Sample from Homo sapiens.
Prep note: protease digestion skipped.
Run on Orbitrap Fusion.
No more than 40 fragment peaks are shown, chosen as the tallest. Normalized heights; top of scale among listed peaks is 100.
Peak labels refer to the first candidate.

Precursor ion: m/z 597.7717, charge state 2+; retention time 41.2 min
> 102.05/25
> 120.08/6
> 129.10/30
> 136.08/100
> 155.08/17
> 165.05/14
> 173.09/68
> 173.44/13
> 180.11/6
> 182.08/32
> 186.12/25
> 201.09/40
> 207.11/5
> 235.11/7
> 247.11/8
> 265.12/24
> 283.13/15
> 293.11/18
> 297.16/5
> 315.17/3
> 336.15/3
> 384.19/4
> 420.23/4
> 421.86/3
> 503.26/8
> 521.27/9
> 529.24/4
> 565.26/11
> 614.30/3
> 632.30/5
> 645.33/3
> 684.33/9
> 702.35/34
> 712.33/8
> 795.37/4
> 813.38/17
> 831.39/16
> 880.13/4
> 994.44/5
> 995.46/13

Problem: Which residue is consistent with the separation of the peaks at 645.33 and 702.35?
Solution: The separation is 57.02, consistent with glycine (G) at residue mass 57.02.

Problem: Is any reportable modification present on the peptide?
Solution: Modifications to report: none.

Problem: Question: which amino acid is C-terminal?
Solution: Tyrosine (Y)

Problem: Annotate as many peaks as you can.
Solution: y(1)+ 182.08 | y(2)+ 283.13 | y(5)+ 645.33 | y(6)+ 702.35 | y(7)+ 831.39 | y(8)+ 994.44 | b(2)+ 201.09 | y(2)-H2O+ 265.12 | y(6)-H2O+ 684.33 | y(7)-H2O+ 813.38 | a(2)+ 173.09 | a(3)+ 336.15 | internal GK 186.12 | internal SF-CO 207.11 | internal SF 235.11 | internal EY 293.11 | internal EGK-H2O 297.16 | internal EGK 315.17 | internal GKSF 420.23 | imm. E 102.05 | imm. F 120.08 | imm. Y 136.08

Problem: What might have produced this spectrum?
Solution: AEYEGKSFTY
Conf.: almost certain

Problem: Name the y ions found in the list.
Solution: y1, y2, y5, y6, y7 and y8.

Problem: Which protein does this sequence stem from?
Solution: Potassium channel subfamily T member 2 (KCNT2, Q6UVM3), residues 501 to 510.

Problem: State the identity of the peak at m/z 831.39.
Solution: Identity of m/z 831.39: y(7)+ - the last 7 residues (EGKSFTY), charge 1+.

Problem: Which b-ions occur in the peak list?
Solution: b2.